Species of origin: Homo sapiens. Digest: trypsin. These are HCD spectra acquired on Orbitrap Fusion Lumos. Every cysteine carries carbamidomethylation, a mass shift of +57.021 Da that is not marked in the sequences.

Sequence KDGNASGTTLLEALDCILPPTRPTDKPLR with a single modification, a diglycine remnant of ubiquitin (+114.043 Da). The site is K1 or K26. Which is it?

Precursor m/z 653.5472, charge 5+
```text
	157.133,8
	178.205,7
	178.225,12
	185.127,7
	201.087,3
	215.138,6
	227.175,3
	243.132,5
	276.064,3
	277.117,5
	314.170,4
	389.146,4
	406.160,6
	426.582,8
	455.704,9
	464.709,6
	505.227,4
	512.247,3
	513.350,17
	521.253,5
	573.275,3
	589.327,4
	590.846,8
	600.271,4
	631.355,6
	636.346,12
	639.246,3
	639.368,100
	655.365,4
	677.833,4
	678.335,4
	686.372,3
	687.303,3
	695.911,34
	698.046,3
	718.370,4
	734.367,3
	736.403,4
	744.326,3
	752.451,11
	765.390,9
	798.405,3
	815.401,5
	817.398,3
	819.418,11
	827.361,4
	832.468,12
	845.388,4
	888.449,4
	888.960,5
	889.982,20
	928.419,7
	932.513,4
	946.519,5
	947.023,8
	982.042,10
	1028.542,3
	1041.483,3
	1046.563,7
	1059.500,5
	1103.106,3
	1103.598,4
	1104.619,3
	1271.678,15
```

The residue carrying it is K1: K[GG]DGNASGTTLLEALDCILPPTRPTDKPLR. The site that agrees with y11²⁺ at 639.368, y12²⁺ at 695.911 and y15²⁺ at 889.982 is K1 and not K26.

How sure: secure
Peaks accounted for:
513.35  y4
590.85  y10²⁺
639.37  y11²⁺
426.58  y11³⁺
695.91  y12²⁺
752.45  y13²⁺
832.47  y14²⁺
889.98  y15²⁺
946.52  y16²⁺
631.36  y16³⁺
982.04  y17²⁺
1046.56  y18²⁺
698.05  y18³⁺
1103.11  y19²⁺
600.27  b5
687.30  b6
744.33  b7
1059.50  b10
827.36  b8-H2O
928.42  b9-H2O
464.71  b9-H2O²⁺
521.25  b10-H2O²⁺
677.83  b13-H2O²⁺
157.13  int. AL-CO
185.13  int. AL
201.09  int. EA
215.14  int. TL
227.18  int. LL
243.13  int. LE
276.06  int. DC
314.17  int. LEA
389.15  int. LDC
678.34  b13-H2O²⁺ 13C
947.02  y16²⁺ 13C